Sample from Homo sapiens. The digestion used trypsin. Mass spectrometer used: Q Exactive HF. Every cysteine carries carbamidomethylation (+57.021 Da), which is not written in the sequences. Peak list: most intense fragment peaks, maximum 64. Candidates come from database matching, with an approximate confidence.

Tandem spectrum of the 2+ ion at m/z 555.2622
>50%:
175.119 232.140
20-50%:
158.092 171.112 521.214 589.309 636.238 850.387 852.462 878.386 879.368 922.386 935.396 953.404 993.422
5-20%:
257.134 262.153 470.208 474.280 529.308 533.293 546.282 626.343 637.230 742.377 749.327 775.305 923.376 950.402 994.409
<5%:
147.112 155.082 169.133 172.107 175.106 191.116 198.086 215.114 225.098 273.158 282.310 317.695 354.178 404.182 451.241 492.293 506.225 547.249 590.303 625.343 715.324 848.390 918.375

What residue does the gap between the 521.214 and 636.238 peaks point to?
Gap: 115.024 | Match: aspartate (D) | Residue mass: 115.027

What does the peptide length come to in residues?
The peptide is 9 residues long.

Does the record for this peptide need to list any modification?
No, nothing to report.

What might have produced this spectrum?
* VAFRDCEGR (confidence 99%)

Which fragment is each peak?
158.092 = y1-NH3 | 171.112 = b2 | 175.119 = y1 | 215.114 = y2-NH3 | 232.140 = y2 | 470.208 = y7^2+ | 474.280 = b4 | 521.214 = y4 | 589.309 = b5 | 636.238 = y5 | 775.305 = y6-NH3 | 850.387 = a7 | 878.386 = b7 | 918.375 = b8-NH3 | 922.386 = y7-NH3 | 935.396 = b8 | 993.422 = y8-NH3

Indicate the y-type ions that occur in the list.
y1, y2, y4, y5 and y7.

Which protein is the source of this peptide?
Fascin (FSCN1, Q16658), residues 221 to 229.

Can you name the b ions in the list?
b2, b4, b5, b7 and b8.

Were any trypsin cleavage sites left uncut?
1 found, after R4.